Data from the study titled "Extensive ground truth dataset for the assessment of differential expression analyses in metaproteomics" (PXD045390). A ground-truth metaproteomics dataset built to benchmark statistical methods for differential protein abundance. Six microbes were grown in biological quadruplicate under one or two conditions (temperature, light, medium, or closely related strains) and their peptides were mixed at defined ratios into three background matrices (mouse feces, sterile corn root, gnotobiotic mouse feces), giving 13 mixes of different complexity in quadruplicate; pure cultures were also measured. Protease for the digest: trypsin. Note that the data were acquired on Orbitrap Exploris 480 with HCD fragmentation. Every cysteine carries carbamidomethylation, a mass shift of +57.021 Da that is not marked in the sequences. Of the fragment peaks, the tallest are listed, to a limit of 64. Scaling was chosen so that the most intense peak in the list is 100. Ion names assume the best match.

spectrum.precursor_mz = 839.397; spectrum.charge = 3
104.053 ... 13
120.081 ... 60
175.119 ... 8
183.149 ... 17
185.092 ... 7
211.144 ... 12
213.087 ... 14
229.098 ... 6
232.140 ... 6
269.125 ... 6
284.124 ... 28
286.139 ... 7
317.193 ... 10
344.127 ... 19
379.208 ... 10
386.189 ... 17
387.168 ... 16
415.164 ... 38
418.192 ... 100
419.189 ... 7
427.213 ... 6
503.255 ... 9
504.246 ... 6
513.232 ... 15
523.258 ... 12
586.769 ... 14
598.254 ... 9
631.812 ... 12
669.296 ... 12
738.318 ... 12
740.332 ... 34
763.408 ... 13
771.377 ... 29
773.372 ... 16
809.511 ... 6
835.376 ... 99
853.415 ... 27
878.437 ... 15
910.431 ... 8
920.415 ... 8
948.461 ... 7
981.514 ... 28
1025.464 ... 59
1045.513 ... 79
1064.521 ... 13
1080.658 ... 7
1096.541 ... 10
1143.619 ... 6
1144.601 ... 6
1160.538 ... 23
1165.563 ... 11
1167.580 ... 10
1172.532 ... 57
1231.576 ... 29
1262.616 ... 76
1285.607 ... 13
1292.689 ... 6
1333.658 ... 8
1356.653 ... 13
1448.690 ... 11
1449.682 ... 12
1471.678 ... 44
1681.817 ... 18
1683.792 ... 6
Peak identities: y1 175.119; y2 232.140; y3 379.208; y6 738.318; y7 835.376; y7^2 418.192; y8 948.461; y9 1045.513; y9^2 523.258; y10 1160.538; y11 1231.576; b5 598.254; b6 669.296; b7 740.332; b8 853.415; b8^2 427.213; b9 910.431; b10 1025.464; b10^2 513.232; b11 1172.532; b11^2 586.769; b12 1285.607; b13 1356.653; b14 1471.678; b16 1681.817; y7-64 771.377; y9-64 981.514; y10-64 1096.541; y11-64 1167.580; internal PL-28 183.149; internal PD-28 185.092; internal PL 211.144; internal PD 213.087; internal PDA 284.124; internal LGD 286.139; imm(M) 104.053; imm(F) 120.081
Likeliest peptide: DRNPDAALGDFIADPLPPM[+15.9949]DFGR (prob. 99%)
Modifications: oxidation on M19
Chemical formula: C110H166N30O36S
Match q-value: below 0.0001
Neutral mass: 2515.169 Da
Order not fixed by the main ion series: D1-D5, P18-D20